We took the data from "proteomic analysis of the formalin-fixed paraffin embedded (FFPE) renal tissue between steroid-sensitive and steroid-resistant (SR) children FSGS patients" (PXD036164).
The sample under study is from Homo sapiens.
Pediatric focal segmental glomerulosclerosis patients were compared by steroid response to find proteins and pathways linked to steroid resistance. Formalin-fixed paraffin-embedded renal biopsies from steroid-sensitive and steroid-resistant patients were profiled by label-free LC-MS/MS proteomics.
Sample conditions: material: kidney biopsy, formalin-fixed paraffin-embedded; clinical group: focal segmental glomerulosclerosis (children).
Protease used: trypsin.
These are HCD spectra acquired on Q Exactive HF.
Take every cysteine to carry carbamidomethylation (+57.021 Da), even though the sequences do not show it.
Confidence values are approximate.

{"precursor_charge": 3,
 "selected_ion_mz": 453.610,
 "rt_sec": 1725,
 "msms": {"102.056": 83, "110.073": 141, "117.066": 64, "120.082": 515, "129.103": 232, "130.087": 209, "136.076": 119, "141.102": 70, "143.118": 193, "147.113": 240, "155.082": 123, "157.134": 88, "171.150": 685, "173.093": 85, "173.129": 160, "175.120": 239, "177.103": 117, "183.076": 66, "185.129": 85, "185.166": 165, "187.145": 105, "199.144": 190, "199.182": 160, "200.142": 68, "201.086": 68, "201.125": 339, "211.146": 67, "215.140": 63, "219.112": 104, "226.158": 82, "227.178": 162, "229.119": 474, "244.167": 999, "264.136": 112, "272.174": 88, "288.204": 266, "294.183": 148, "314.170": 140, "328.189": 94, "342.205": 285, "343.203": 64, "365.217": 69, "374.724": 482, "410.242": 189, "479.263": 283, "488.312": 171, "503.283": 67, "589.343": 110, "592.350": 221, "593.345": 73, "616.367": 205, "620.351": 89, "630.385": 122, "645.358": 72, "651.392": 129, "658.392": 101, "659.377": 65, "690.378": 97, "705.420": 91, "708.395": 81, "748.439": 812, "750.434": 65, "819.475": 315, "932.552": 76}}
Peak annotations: 147.113 -> y_1 +K, 488.312 -> y_5, 651.392 -> y_6 +Y, 748.439 -> y_7 +P, 374.724 -> y_7^2, 819.475 -> y_8 +A, 410.242 -> y_8^2, 932.552 -> y_9 +L, 199.144 -> b_2 +VV, 314.170 -> b_3 +D, 129.103 -> y_1-18, 130.087 -> y_1-17, 171.150 -> a_2, 328.189 -> int(VDL), 342.205 -> int(DLL), 136.076 -> Y immonium
Call: VVDLLAPYAK(me2)GGK [high]
Modified residues: dimethylation on K10
Chemical formula: C64H107N15O17
Monoisotopic mass: 1357.7969 Da
Intensity explained: 37%
Species: Homo sapiens